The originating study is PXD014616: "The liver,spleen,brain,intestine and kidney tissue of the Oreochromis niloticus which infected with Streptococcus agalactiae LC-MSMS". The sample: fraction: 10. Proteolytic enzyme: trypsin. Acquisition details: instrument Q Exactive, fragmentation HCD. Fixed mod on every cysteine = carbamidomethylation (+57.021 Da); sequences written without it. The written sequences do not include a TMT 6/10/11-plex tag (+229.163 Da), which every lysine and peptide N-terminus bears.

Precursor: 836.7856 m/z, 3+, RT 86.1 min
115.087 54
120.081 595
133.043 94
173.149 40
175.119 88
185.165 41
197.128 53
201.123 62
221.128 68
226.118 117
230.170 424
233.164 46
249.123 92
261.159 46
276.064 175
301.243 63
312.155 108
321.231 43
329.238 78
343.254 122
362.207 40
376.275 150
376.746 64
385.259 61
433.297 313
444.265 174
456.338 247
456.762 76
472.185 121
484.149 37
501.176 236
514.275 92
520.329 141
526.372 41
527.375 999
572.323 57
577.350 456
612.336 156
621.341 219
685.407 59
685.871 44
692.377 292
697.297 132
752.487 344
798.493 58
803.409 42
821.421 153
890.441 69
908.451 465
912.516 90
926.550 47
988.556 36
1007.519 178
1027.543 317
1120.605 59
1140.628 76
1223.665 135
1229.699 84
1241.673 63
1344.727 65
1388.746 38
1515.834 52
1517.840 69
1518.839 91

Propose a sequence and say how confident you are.
- LLAPQCDITFLVSEDGSGK	99%

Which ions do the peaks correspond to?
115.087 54 unassigned
120.081 595 immonium F
133.043 94 immonium C(cam)
173.149 40 unassigned
175.119 88 unassigned
185.165 41 unassigned
197.128 53 unassigned
201.123 62 unassigned
221.128 68 internal-TF-CO
226.118 117 internal-PQ
230.170 424 intact tag
233.164 46 internal-FL-CO
249.123 92 internal-TF
261.159 46 internal-FL
276.064 175 internal-CD
301.243 63 unassigned
312.155 108 unassigned
321.231 43 unassigned
329.238 78 unassigned
343.254 122 b(1)
362.207 40 internal-ITF
376.275 150 y(1)
376.746 64 unassigned
385.259 61 unassigned
433.297 313 y(2)
444.265 174 unassigned
456.338 247 b(2)
456.762 76 unassigned
472.185 121 unassigned
484.149 37 unassigned
501.176 236 internal-PQCD
514.275 92 unassigned
520.329 141 y(3)
526.372 41 unassigned
527.375 999 b(3)
572.323 57 unassigned
577.350 456 y(4)
612.336 156 unassigned
621.341 219 unassigned
685.407 59 unassigned
685.871 44 unassigned
692.377 292 y(5)
697.297 132 unassigned
752.487 344 b(5)
798.493 58 unassigned
803.409 42 y(6)-H2O
821.421 153 y(6)
890.441 69 y(7)-H2O
908.451 465 y(7)
912.516 90 b(6)
926.550 47 unassigned
988.556 36 unassigned
1007.519 178 y(8)
1027.543 317 b(7)
1120.605 59 y(9)
1140.628 76 b(8)
1223.665 135 b(9)-H2O
1229.699 84 unassigned
1241.673 63 b(9)
1344.727 65 unassigned
1388.746 38 b(10)
1515.834 52 unassigned
1517.840 69 unassigned
1518.839 91 unassigned
Likely interfering peptide: VDQLIQFASGPLR (2+), giving 175.119 y(1); 444.265 b(2); 572.323 b(3); 685.407 b(4); 798.493 b(5); 926.550 b(6); 988.556 y(9); 1229.699 y(11); 1344.727 y(12)